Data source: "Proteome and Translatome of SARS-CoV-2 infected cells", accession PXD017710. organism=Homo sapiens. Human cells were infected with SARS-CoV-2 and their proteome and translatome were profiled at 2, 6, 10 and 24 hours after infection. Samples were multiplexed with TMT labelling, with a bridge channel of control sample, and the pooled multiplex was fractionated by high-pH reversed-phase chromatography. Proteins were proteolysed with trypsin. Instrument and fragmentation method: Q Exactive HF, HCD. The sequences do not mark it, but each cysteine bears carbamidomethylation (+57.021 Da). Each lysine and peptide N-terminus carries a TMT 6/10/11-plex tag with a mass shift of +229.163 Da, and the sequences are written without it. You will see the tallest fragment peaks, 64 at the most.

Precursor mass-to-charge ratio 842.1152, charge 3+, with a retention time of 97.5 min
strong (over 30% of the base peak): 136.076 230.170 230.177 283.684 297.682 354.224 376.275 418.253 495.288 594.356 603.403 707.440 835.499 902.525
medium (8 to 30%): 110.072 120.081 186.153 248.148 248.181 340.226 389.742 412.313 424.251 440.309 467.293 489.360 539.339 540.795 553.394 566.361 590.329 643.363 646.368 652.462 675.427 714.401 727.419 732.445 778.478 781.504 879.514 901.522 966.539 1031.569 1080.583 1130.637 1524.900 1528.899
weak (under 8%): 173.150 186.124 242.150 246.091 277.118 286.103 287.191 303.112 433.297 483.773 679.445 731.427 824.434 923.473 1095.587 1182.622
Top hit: GHAVLAGMNVYSSEFENIK
Conf.: high, 99%
Modified residues: only the fixed ones
Molecular formula: C107[13C]8H180N26[15N]2O33S
Monoisotopic mass: 2523.3197 Da
Error: +1.6 ppm
Cleavages seen: 17 of 18
Protein match: Protein disulfide-isomerase A5 (PDIA5, Q14554)
Neutral mass: 2523.324 Da
Fragment ions:
- y(1), 376.275
- whole tag, 230.170
- b(7)++, 418.253
- b(4), 594.356
- b(3), 495.288
- b(4)++, 297.682
- b(5), 707.440
- b(5)++, 354.224
- y(3), 603.403
- imm(Y), 136.076
- b(7), 835.499
- b(2), 424.251
- b(9)++, 540.795
- b(6), 778.478
- b(6)++, 389.742
- y(2), 489.360
- b(3)++, 248.148
- y(5), 879.514
- b(9), 1080.583
- y(4), 732.445
- b(10)++, 590.329
- imm(H), 110.072
- imm(F), 120.081
- a(4), 566.361
- b(8), 966.539
- a(3), 467.293
- y(8), 1182.622
- int MN, 246.091
- a(5), 679.445
- int LAG, 242.150
- int GMN, 303.112
- y(7), 1095.587
- b(1), 287.191
- b(8)++, 483.773
- int EF, 277.118